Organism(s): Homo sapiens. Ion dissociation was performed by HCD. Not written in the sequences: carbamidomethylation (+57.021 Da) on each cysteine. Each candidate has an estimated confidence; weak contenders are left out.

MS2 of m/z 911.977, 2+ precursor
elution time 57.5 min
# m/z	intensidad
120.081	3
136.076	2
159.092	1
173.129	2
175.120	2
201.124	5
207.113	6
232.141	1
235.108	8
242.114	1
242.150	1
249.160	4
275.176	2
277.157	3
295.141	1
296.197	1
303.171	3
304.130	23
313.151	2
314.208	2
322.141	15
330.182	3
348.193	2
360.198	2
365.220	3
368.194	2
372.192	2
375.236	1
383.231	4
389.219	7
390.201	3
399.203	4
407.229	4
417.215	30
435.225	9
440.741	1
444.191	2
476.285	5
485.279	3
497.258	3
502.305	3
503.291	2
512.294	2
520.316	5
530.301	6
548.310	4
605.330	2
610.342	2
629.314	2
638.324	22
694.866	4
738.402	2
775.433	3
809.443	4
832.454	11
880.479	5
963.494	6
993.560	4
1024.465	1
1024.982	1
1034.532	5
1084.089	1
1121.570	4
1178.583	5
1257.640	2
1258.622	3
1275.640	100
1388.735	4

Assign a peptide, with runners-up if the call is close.
SFSLLPGSAMGGLETSLR, 0.99

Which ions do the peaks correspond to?
* 175.120 = y(1)
* 375.236 = y(3)
* 476.285 = y(4)
* 605.330 = y(5)
* 775.433 = y(7)
* 832.454 = y(8)
* 963.494 = y(9)
* 1034.532 = y(10)
* 1121.570 = y(11)
* 1178.583 = y(12)
* 1275.640 = y(13)
* 638.324 = y(13)^2
* 1388.735 = y(14)
* 694.866 = y(14)^2
* 235.108 = b(2)
* 322.141 = b(3)
* 435.225 = b(4)
* 548.310 = b(5)
* 1257.640 = y(13)-18
* 1258.622 = y(13)-17
* 629.314 = y(13)-18^2
* 304.130 = b(3)-18
* 417.215 = b(4)-18
* 530.301 = b(5)-18
* 207.113 = a(2)
* 407.229 = a(4)
* 520.316 = a(5)
* 173.129 = internal-SL-28
* 201.124 = internal-SL
* 242.114 = internal-PGS
* 296.197 = internal-SLL-18
* 313.151 = internal-PGSA
* 314.208 = internal-SLL
* 330.182 = internal-FSL-18
* 348.193 = internal-FSL
* 444.191 = internal-PGSAM
* 120.081 = F immonium